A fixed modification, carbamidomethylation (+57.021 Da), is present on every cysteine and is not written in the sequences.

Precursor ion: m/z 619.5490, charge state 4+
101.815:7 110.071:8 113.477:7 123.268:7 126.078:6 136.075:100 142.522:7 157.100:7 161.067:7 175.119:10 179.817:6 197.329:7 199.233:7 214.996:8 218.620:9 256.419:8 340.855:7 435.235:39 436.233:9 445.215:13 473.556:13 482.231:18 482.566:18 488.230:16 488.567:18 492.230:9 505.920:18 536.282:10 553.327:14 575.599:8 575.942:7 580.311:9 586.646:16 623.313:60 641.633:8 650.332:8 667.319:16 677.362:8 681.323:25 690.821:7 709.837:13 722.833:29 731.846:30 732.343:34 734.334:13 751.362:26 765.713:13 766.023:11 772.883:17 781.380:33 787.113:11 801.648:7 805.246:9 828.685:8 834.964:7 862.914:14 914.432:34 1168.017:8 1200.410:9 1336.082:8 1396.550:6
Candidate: YSDKYRPQWHTVYQSTPYR, good
PTMs: none
Elemental formula: C114H159N31O32
Share of listed intensity explained: 50%
Cleavages seen: 8 of 18
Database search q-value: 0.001
Measured neutral mass: 2474.167 Da
Order not shown by the fragments: Y1-H10, P17-Y18
What each peak is: 110.071 imm H | 136.075 imm Y | 175.119 y1 | 435.235 y3 | 488.230 b11^3 | 488.567 b11^3 iso1 | 536.282 y4 | 623.313 y5 | 681.323 b10^2 | 722.833 b11-H2O^2 | 731.846 b11^2 | 732.343 b11^2 iso1 | 781.380 b12^2 | 862.914 b13^2 | 914.432 y7

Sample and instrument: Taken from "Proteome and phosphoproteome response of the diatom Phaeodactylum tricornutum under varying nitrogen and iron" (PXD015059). The enzyme used for digestion was trypsin. What were the spectra measured on? LTQ Orbitrap Velos.